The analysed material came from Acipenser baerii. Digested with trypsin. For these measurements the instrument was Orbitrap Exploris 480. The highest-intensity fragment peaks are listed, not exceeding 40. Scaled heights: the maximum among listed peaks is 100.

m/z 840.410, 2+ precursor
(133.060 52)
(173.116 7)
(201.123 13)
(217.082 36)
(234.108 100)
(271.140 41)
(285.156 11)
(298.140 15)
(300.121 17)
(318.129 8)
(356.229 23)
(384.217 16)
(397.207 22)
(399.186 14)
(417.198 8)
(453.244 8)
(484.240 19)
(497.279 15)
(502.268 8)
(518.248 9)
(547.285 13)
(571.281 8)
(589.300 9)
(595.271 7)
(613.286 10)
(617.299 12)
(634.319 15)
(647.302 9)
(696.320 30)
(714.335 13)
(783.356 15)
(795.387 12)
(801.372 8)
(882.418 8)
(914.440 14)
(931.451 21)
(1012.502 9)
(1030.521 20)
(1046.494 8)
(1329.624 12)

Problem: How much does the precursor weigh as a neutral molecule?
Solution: A neutral mass of 1678.805 Da follows from (m/z − 1.00728) × 2.

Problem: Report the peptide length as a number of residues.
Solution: The peptide has 16 residues.

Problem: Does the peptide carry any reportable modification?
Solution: No, none to report.

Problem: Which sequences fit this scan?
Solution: {"VGNIYSPAEVSETVTN": 0.99}

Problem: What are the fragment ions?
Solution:
133.060 y1
201.123 internal TV
217.082 y2-NH3
234.108 y2
271.140 b3
285.156 internal GNI
298.140 internal PAE
300.121 internal SET-H2O
318.129 internal SET
397.207 internal PAEV
417.198 y4-NH3
484.240 internal PAEVS
547.285 b5
613.286 internal PAEVSE
634.319 b6
931.451 b9
1012.502 b10-H2O
1030.521 b10
1046.494 y10
1329.624 b13-H2O

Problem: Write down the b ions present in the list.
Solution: b3, b5, b6, b9 and b10.

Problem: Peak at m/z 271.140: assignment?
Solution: Identity of m/z 271.140: b3 - the first 3 residues (VGN), charge 1+.

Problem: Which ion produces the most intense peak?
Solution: The peak at m/z 234.108 is assigned to y2, which represents the last 2 residues (TN), charge 1+.

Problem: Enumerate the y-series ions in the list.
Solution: y1, y2 and y10.